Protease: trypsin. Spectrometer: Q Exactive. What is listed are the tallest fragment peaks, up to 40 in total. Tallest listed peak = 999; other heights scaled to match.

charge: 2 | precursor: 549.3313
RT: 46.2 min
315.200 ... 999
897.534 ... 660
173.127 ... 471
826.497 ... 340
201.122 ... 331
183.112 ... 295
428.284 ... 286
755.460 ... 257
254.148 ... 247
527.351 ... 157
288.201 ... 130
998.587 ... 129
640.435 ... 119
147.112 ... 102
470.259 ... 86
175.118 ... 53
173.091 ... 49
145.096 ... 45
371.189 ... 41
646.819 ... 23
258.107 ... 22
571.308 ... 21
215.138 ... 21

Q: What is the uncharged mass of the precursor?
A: M = (m/z − 1.00728) × 2 = 1096.648 Da.

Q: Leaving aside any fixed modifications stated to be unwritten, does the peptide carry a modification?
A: No, none.

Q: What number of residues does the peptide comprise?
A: 11 amino acid residues.

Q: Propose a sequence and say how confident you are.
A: VTAADLVLPAK (99%)

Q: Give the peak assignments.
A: {"145.096": "internal TA-28", "147.112": "y1", "173.091": "internal TA", "173.127": "a2", "183.112": "b2-18", "201.122": "b2", "254.148": "b3-18", "258.107": "internal AAD", "315.200": "y3", "371.189": "internal AADL", "428.284": "y4", "527.351": "y5", "571.308": "b6", "640.435": "y6", "755.460": "y7", "826.497": "y8", "897.534": "y9", "998.587": "y10"}

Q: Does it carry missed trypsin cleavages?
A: The peptide contains none.

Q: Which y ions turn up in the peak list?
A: y1, y3, y4, y5, y6, y7, y8, y9 and y10.

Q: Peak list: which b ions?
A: b2 and b6.

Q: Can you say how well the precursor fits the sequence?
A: The calculated m/z comes out at 549.3319, for an error of -1.1 ppm.